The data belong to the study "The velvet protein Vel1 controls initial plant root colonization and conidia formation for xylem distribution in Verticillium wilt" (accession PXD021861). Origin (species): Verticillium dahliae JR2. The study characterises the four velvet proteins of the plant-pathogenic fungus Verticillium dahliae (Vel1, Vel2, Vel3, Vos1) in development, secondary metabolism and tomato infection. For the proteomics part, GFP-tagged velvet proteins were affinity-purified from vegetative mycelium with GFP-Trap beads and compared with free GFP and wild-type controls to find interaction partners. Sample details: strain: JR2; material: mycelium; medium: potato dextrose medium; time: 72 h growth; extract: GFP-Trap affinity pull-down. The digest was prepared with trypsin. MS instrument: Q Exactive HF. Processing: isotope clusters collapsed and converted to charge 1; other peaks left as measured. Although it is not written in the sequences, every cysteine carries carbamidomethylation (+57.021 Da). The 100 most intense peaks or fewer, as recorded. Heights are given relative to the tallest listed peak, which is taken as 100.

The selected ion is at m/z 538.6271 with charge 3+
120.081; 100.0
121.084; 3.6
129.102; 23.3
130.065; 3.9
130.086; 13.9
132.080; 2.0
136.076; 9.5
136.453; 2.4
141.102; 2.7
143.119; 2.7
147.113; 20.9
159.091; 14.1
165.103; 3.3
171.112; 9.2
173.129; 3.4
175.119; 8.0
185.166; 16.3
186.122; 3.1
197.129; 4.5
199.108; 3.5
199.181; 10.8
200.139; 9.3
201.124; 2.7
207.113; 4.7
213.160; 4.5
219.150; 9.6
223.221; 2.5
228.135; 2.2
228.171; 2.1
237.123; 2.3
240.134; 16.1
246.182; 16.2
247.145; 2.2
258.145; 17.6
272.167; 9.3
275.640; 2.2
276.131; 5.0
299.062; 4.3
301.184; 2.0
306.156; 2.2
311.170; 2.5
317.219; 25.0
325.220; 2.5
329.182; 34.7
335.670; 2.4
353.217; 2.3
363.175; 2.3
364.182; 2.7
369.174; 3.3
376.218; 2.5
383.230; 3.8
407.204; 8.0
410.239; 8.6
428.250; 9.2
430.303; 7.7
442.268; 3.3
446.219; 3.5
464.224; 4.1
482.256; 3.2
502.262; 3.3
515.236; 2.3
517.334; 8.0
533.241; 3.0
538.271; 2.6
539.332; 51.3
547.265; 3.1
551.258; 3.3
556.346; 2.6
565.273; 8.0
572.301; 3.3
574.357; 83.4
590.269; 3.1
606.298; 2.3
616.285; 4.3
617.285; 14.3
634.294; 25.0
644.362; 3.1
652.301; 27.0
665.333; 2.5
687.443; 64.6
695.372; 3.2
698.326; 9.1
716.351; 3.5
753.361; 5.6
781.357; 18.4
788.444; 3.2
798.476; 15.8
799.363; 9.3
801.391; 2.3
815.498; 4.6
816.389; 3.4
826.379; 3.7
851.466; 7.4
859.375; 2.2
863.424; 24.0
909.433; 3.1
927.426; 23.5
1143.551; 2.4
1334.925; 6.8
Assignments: 120.081 immonium F; 121.084 immonium F iso1; 129.102 y1-H2O; 130.086 y1-NH3; 147.113 y1; 171.112 a2; 173.129 SI-CO internal; 199.108 b2; 201.124 SI internal; 228.171 y2-H2O; 240.134 LGS-H2O internal; 246.182 y2; 258.145 LGS internal; 306.156 PAH internal; 317.219 y3; 329.182 GSIA internal; 363.175 PAHG internal; 407.204 b4; 430.303 y4; 446.219 b5-H2O; 464.224 b5; 517.334 y5; 547.265 b6-H2O; 551.258 PAHGTS internal; 556.346 y6-H2O; 565.273 b6; 574.357 y6; 634.294 b7-H2O; 652.301 b7; 687.443 y7; 781.357 b8-H2O; 798.476 y8-NH3; 815.498 y8; 909.433 b9-H2O; 927.426 b9
Peptide call: TPAHGTSFQLGSIAVK
Estimated confidence: very strong, 99%
PTMs: none
Molecular formula: C72H116N20O22
Calculated mass: 1612.8573 Da
Precursor error: +1.3 ppm
Explained intensity: 62%
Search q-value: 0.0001
Precursor neutral mass: 1612.859 Da
Order not fixed by the main ion series: T1-P2, A3-H4